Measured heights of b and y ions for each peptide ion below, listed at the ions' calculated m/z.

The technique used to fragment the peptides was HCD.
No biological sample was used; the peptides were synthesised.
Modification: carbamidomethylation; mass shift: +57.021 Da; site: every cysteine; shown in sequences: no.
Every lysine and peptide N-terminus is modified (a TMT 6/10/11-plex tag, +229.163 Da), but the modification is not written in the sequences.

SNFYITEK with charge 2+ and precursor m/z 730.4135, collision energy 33
```
317.202 32 "b1"
376.276 100 "y1"
431.245 32 "b2"
505.318 24 "y2"
578.314 42 "b3"
606.366 65 "y3"
719.450 34 "y4"
741.377 52 "b4"
854.461 30 "b5"
882.513 25 "y5"
955.509 5 "b6"
1029.582 6 "y6"
1084.551 5 "b7"
1143.625 4 "y7"
```

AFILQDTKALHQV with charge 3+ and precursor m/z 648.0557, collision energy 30
```
246.145 17 "y2"
383.204 50 "y3"
561.360 17 "b3"
674.444 17 "b4"
688.421 33 "b8++"
723.940 67 "b9++"
780.482 100 "b10++"
849.011 33 "b11++"
917.529 17 "b6"
```

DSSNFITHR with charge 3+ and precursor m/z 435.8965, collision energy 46
```
156.593 6 "y2++"
175.119 100 "y1"
207.116 1 "y3++"
312.178 17 "y2"
345.197 57 "b1"
413.226 51 "y3"
432.229 49 "b2"
519.261 45 "b3"
526.310 15 "y4"
633.304 45 "b4"
673.378 2 "y5"
780.373 2 "b5"
```

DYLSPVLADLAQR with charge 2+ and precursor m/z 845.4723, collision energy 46
```
175.119 43 "y1"
303.178 6 "y2"
345.197 100 "b1"
374.215 8 "y3"
487.299 56 "y4"
508.260 49 "b2"
602.326 4 "y5"
621.345 23 "b3"
673.363 3 "y6"
708.377 27 "b4"
786.447 3 "y7"
805.429 3 "b5"
885.515 1 "y8"
904.498 12 "b6"
982.568 5 "y9"
1017.582 1 "b7"
1069.600 3 "y10"
1182.684 1 "y11"
1203.646 2 "b9"
1345.747 3 "y12"
```

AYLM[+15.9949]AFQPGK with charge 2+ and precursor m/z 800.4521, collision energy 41
```
301.207 58 "b1"
376.276 28 "y1"
433.297 11 "y2"
464.271 58 "b2"
530.350 100 "y3"
577.355 38 "b3"
658.409 6 "y4"
724.390 7 "b4"
795.427 4 "b5"
805.477 6 "y5"
876.514 6 "y6"
942.496 3 "b6"
```

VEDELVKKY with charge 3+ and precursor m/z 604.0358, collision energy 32
```
182.081 1 "y1"
329.239 21 "b1"
448.802 12 "y3++"
458.281 14 "b2"
498.336 12 "y4++"
539.339 19 "y2"
554.878 28 "y5++"
573.308 65 "b3"
619.400 100 "y6++"
636.384 19 "b7++"
676.913 22 "y7++"
702.351 22 "b4"
741.434 46 "y8++"
815.435 14 "b5"
896.597 9 "y3"
914.503 10 "b6"
995.665 3 "y4"
1352.819 2 "y7"
1481.862 2 "y8"
```

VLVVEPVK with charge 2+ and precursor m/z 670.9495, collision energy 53
```
329.239 100 "b1"
376.276 33 "y1"
442.323 69 "b2"
475.344 7 "y2"
541.391 26 "b3"
572.397 17 "y3"
640.460 5 "b4"
701.440 1 "y4"
769.502 1 "b5"
```

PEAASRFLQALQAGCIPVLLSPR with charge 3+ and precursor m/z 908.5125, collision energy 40
```
175.119 54 "y1"
272.172 60 "y2"
359.204 26 "y3"
421.240 42 "b6++"
456.266 38 "b2"
472.288 21 "y4"
527.303 19 "b3"
585.372 26 "y5"
598.340 30 "b4"
615.346 41 "b9++"
650.864 57 "b10++"
707.406 55 "b11++"
771.435 85 "b12++"
781.493 98 "y7"
806.954 55 "b13++"
835.465 42 "b14++"
915.480 100 "b15++"
972.022 49 "b16++"
1020.549 24 "b17++"
1111.629 81 "y10"
1134.636 39 "y21++"
1182.666 85 "y11"
1275.209 42 "b22++"
1310.725 54 "y12"
1423.809 33 "y13"
1622.905 22 "y15"
```

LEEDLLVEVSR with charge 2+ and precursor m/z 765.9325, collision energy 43
```
175.119 76 "y1"
262.151 13 "y2"
343.254 31 "b1"
361.219 41 "y3"
472.297 21 "b2"
490.262 8 "y4"
589.330 9 "y5"
601.339 13 "b3"
702.414 11 "y6"
716.366 100 "b4"
815.499 46 "y7"
829.450 64 "b5"
930.525 9 "y8"
942.535 34 "b6"
1041.603 6 "b7"
1059.568 7 "y9"
1170.646 9 "b8"
1188.611 8 "y10"
```

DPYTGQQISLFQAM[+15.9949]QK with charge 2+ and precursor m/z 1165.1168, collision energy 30
```
345.197 100 "b1"
376.276 25 "y1"
504.334 12 "y2"
605.313 12 "b3"
651.370 12 "y3"
706.361 12 "b4"
722.407 12 "y4"
763.382 6 "b5"
850.465 12 "y5"
891.441 12 "b6"
993.022 19 "y15++"
997.534 12 "y6"
1019.500 19 "b7"
1110.618 6 "y7"
1197.650 19 "y8"
1219.616 6 "b9"
1332.700 6 "b10"
1479.768 6 "b11"
1985.036 6 "y15"
```